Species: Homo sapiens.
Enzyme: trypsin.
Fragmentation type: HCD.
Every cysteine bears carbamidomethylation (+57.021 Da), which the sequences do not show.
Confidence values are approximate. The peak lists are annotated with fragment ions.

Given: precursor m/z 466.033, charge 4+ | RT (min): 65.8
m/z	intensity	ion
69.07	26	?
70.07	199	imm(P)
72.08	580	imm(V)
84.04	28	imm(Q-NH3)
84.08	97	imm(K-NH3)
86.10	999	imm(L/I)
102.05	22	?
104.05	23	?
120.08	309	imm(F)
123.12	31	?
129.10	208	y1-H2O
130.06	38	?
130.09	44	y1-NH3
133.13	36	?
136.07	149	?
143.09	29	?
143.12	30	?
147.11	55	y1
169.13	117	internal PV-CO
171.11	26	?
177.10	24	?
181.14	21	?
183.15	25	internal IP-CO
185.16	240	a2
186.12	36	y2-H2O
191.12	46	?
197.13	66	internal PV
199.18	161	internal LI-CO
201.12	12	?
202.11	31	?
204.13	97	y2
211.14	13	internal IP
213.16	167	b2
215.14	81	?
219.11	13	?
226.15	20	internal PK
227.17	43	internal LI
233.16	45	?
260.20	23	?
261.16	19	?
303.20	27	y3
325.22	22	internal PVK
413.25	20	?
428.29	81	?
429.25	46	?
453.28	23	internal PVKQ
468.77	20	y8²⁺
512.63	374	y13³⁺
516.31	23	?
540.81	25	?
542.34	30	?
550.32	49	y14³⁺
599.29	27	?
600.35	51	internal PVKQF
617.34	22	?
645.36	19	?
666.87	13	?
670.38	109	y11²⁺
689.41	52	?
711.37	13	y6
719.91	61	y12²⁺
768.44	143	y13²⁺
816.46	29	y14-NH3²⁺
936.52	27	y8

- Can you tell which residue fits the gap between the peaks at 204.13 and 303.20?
  gap=99.07; residue=valine (V); residue mass=99.07

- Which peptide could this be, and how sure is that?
  VLIPVKQFPKFNFVGK
P(correct): 99%